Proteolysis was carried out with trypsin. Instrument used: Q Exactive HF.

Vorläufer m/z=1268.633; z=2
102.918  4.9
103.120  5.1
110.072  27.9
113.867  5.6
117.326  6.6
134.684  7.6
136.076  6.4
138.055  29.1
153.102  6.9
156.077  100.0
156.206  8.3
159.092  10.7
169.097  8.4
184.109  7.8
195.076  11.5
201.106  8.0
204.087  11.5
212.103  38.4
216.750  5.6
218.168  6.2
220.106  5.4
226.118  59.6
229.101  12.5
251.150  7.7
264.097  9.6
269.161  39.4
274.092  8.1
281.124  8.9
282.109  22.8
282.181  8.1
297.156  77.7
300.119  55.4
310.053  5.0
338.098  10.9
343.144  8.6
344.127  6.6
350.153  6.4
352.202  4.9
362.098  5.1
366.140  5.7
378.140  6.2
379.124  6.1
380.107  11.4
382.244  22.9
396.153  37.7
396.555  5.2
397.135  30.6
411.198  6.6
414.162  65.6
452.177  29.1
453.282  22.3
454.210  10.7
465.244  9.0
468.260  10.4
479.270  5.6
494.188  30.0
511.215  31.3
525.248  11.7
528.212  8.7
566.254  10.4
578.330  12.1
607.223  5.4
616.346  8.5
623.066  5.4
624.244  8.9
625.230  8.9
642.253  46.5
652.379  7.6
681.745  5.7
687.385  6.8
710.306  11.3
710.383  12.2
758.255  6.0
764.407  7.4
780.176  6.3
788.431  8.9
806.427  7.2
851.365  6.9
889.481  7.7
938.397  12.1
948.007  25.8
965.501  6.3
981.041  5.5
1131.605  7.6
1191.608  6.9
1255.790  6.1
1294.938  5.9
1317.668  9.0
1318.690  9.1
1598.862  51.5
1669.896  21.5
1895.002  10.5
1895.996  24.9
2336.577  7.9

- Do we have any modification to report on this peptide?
  The answer is no.

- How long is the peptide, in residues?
  Number of residues: 23.

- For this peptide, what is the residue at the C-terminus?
  Histidine, written H.

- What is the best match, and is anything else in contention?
  NPSDPMPQAPALWIETTAYALLH, 99%

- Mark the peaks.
  - 156.08: y(1)+
- 269.16: y(2)+
- 382.24: y(3)+
- 453.28: y(4)+
- 616.35: y(5)+
- 687.39: y(6)+
- 788.43: y(7)+
- 889.48: y(8)+
- 1131.61: y(10)+
- 1598.86: y(14)+
- 1669.90: y(15)+
- 1895.00: y(17)+
- 948.01: y(17)++
- 212.10: b(2)+
- 414.16: b(4)+
- 511.22: b(5)+
- 642.25: b(6)+
- 938.40: b(9)+
- 251.15: y(2)-H2O+
- 195.08: b(2)-NH3+
- 281.12: b(3)-H2O+
- 282.11: b(3)-NH3+
- 396.15: b(4)-H2O+
- 397.14: b(4)-NH3+
- 494.19: b(5)-NH3+
- 624.24: b(6)-H2O+
- 625.23: b(6)-NH3+
- 184.11: a(2)+
- 169.10: int AP
- 201.11: int PM-CO
- 226.12: int PQ
- 229.10: int PM
- 282.18: int PAL
- 297.16: int PQA
- 300.12: int PSD
- 344.13: int DPM
- 454.21: int PMPQ
- 465.24: int PQAPA
- 468.26: int PALW
- 525.25: int PMPQA
- 528.21: int PSDPM
- 578.33: int PQAPAL
- 710.38: int PALWIE
- 110.07: imm. H
- 136.08: imm. Y
- 159.09: imm. W

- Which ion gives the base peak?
  m/z 156.077 represents y(1)+, namely the last residue (H), charge 1+.

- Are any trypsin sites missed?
  There are none.

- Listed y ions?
  y1, y2, y3, y4, y5, y6, y7, y8, y10, y14, y15 and y17.

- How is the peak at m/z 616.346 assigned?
  The annotation at m/z 616.346 is y(5)+, which stands for the last 5 residues (YALLH), charge 1+.